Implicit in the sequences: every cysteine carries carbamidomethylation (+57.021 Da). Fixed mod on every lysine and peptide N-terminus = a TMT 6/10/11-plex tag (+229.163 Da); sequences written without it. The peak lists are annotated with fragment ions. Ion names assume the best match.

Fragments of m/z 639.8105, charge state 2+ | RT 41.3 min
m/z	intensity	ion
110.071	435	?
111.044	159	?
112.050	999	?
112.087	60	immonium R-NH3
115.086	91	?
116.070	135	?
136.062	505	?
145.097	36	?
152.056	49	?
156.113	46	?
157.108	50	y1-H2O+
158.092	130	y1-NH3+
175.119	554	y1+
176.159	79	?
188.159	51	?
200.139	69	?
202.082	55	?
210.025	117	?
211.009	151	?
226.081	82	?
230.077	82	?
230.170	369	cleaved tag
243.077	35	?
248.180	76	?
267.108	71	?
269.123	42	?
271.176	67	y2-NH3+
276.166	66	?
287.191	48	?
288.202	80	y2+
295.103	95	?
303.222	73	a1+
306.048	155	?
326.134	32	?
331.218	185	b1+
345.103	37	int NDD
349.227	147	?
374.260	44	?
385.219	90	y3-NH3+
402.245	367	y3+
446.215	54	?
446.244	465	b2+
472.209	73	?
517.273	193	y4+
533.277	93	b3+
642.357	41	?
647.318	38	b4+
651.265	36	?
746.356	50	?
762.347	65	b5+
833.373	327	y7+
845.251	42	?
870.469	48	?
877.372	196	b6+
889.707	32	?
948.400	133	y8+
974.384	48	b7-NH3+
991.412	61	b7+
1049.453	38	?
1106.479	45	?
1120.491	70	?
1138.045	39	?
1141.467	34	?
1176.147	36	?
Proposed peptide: TN[+0.9840]SNDDNIR
Match confidence: 0.99
Share of listed intensity explained: 45%
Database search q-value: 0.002
Source protein: THO complex subunit 5 (THOC5, Q13769)
Location: 591-599
Observed mass: 1277.606 Da
Order taken from the database: none

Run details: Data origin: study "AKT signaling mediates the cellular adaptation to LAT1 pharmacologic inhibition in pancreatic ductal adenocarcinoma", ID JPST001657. The sample under study is from Homo sapiens. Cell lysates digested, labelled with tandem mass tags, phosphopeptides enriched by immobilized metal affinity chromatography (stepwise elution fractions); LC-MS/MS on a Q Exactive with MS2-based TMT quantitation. Digested with trypsin. Source instrument: Q Exactive.